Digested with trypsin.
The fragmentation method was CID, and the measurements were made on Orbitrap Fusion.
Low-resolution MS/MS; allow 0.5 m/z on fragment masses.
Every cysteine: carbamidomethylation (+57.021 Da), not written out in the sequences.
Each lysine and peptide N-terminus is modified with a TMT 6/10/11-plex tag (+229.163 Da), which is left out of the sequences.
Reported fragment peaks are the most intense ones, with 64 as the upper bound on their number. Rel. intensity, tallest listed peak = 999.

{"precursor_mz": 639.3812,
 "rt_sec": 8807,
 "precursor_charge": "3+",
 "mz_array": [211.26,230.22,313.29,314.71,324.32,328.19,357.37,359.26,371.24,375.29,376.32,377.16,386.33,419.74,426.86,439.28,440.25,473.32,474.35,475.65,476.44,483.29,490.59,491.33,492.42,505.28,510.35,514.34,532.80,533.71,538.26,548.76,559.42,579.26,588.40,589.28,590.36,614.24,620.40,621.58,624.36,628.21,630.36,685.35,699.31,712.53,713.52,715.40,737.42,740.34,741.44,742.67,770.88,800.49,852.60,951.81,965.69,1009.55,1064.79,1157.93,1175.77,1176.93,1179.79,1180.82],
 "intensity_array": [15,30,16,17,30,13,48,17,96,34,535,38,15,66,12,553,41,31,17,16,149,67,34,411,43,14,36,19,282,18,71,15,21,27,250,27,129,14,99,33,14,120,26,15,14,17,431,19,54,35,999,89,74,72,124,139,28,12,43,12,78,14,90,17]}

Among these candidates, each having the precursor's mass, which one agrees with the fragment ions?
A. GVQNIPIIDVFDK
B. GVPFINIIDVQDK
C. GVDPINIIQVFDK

A, namely GVQNIPIIDVFDK.

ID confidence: almost certain
Explained peaks: b(5)(2+) 371.24 | y(1) 376.32 | y(1) 13C 377.16 | b(6)(2+) 419.74 | y(2)-H2O 473.32 | b(7)(2+) 476.44 | y(6)(2+) 483.29 | y(2) 491.33 | y(2) 13C 492.42 | b(8)(2+) 532.80 | y(8)(2+) 588.40 | b(9)(2+) 590.36 | y(3)-H2O 620.40 | y(3)-H2O 13C 621.58 | b(4) 628.21 | b(11)(2+) 713.52 | y(4) 737.42 | b(5) 741.44 | b(12)(2+) 770.88 | y(5) 852.60 | b(7) 951.81 | y(6) 965.69 | b(8) 1064.79 | y(8) 1175.77 | y(8) 13C 1176.93 | b(9) 1179.79 | b(9) 13C 1180.82